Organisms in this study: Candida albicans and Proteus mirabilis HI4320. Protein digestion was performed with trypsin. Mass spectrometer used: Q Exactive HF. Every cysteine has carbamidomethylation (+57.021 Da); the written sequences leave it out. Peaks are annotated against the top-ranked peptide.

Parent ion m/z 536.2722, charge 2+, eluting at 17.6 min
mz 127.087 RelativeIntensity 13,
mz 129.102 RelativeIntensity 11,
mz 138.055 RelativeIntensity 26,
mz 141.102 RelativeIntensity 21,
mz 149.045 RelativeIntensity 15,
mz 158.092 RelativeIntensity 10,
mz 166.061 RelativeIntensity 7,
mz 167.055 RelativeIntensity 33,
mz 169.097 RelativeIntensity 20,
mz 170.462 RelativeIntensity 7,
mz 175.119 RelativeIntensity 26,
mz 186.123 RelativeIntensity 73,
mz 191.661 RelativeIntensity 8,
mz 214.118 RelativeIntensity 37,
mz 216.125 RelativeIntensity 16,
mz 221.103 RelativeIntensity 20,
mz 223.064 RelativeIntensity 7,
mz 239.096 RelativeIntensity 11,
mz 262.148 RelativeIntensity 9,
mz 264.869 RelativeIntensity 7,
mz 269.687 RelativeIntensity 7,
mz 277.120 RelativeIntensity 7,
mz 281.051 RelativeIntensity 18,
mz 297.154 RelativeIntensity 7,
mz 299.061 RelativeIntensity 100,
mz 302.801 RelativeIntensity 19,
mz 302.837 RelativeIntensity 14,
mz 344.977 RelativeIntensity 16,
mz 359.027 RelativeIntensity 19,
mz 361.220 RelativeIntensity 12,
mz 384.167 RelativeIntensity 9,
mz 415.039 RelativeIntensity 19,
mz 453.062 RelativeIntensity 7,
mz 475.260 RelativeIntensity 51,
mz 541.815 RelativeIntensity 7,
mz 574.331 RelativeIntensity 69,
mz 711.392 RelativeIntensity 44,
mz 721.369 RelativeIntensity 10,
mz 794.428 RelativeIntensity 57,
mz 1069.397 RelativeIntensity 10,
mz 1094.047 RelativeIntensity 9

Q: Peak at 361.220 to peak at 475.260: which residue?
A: Peak-to-peak difference 114.040; matches asparagine (N), residue mass 114.043.

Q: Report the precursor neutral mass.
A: Neutral mass = 2 × (m/z − 1.00728) = 1070.530 Da.

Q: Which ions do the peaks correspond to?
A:
186.123  a2
574.331  y5
794.428  y7-64
475.260  y4
711.392  y6
214.118  b2
175.119  y1
361.220  y3
158.092  y1-17
384.167  internal-VM[Oxidation]H
262.148  y2
297.154  b3-64

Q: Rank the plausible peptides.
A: NVM[Oxidation]HVNVSR
How sure: confident, 99%

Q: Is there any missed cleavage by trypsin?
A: No missed sites.

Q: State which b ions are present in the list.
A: b2.